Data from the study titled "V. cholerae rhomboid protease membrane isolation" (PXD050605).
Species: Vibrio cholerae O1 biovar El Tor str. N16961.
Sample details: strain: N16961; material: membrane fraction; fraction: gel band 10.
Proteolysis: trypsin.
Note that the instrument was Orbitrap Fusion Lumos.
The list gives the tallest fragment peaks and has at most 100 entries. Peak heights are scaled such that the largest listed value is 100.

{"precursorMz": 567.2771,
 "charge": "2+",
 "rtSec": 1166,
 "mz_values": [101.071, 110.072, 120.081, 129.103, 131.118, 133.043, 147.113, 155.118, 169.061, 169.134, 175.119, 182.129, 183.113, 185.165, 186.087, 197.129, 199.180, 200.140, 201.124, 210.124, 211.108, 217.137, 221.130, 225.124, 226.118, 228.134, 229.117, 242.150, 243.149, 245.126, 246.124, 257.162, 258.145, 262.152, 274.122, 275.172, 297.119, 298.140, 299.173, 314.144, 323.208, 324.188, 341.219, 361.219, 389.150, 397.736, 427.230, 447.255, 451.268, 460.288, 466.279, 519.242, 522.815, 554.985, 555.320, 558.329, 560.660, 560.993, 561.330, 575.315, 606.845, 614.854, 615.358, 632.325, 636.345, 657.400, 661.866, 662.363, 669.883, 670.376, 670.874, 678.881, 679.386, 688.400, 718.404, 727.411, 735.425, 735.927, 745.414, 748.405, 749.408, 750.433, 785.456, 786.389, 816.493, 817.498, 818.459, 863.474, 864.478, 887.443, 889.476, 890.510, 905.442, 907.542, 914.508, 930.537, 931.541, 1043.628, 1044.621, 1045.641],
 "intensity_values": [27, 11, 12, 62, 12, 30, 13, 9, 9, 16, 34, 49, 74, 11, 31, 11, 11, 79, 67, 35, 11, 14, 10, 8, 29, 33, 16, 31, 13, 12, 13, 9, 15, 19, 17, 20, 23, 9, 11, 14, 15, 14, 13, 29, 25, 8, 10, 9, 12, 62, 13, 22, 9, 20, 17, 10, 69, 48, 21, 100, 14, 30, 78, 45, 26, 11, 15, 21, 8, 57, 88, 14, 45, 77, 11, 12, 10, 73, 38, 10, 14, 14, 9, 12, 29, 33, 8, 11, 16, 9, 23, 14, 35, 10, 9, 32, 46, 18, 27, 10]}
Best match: DLC[+57.0215]LIEDQK 90%
Molecular formula: C47H80N12O18S
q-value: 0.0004
From protein: 3'3'-cGAMP-specific phosphodiesterase 2 (VC_A0210, Q9KMV8)
Location: 166-174
Species: Vibrio cholerae
Observed mass: 1132.540 Da
Explained peaks: y1 at 147.113; y2 at 275.172; y4 at 519.242; y5 at 632.325; y6 at 745.414; y7 at 905.442; b2 at 229.117; b3 at 389.150; y1-H2O at 129.103; y2-H2O at 257.162; y2-NH3 at 258.145; b2-H2O at 211.108; a2 at 201.124; Q immonium at 101.071; C(cam) immonium at 133.043
Looks chimeric with: QVIQGQLNKLDVVSR, 3+, precursor 566.33. Ions: y1 at 175.119; b2 at 228.134; y2 at 262.152; b3 at 341.219; y3 at 361.219; y4 at 460.288; y5 at 575.315; y6 at 688.400; y7 at 816.493; y8 at 930.537; y9 at 1043.628